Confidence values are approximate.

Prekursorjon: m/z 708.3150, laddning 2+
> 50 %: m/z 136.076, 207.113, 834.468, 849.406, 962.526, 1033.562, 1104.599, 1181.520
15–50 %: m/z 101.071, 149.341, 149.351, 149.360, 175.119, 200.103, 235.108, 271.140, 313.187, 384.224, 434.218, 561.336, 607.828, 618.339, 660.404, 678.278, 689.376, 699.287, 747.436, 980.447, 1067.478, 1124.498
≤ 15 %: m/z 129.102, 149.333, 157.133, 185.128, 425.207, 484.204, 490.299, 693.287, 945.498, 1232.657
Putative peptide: AYGGSMC(+57.02)AK(+56.03)C(+57.02)VR
Estimated probability: 90%
Chemical formula: C57H94N18O18S3 | Calculated monoisotopic mass: 1414.6156 Da | Matched intensity: 39% | Bond coverage: 9 of 11 | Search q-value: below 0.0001 | Protein's organism: Homo sapiens | Order taken from the database: A1-Y2, C10-V11
Interpreted peaks: 175.12 -> y1+; 434.22 -> y3+; 618.34 -> y4+; 689.38 -> y5+; 849.41 -> y6+; 425.21 -> y6++; 980.45 -> y7+; 1067.48 -> y8+; 1124.50 -> y9+; 1181.52 -> y10+; 235.11 -> b2+; 207.11 -> a2+; 136.08 -> imm Y

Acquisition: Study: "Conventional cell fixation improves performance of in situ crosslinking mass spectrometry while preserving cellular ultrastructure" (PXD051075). Species listed for the study: Escherichia coli and Homo sapiens. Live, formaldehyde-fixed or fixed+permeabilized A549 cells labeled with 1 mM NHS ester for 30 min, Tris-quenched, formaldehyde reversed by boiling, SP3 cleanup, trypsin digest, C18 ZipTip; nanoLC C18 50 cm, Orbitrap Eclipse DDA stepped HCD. Enzyme: trypsin. Instrument used: Orbitrap Eclipse. Fragmentation used: HCD.